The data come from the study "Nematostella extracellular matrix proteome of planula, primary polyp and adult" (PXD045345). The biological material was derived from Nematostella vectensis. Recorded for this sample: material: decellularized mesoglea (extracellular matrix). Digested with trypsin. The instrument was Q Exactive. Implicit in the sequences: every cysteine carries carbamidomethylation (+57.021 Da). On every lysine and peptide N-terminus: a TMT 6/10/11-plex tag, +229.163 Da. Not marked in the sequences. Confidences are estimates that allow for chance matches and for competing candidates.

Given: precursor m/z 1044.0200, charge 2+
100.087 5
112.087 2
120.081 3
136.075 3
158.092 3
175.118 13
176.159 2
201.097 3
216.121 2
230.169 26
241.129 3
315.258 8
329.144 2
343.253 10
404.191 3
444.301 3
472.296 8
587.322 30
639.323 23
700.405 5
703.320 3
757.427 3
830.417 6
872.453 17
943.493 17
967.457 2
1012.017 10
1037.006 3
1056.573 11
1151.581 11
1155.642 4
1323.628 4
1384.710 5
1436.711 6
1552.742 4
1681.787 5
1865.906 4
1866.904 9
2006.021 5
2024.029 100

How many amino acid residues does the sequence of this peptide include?
Residue count: 16.

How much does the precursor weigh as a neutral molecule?
Taking the proton mass 1.00728 off the m/z and then multiplying by 2 gives 2086.025 Da.

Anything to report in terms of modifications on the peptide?
Yes (oxidation on M15).

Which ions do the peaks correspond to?
  112.087 R-NH3 immonium
  120.081 F immonium
  136.075 Y immonium
  158.092 y_1-NH3
  175.118 y_1
  230.169 cleaved tag
  315.258 a_1
  329.144 int. VND
  343.253 b_1
  444.301 a_2
  472.296 b_2
  587.322 b_3
  639.323 y_5-CH4SO
  700.405 b_4
  703.320 y_5
  757.427 b_5
  872.453 b_6
  943.493 b_7
  967.457 y_8-CH4SO
  1012.017 precursor-CH4SO++
  1056.573 b_8
  1151.581 y_10-CH4SO
  1155.642 b_9
  1323.628 y_12-CH4SO
  1384.710 b_11
  1436.711 y_13-CH4SO

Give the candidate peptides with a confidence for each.
LEDLGDAIVNDFAYM(ox)R (0.99)

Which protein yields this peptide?
GOLD domain-containing protein (NEMVEDRAFT_v1g185723, A7S4Z3), residues 142 to 157.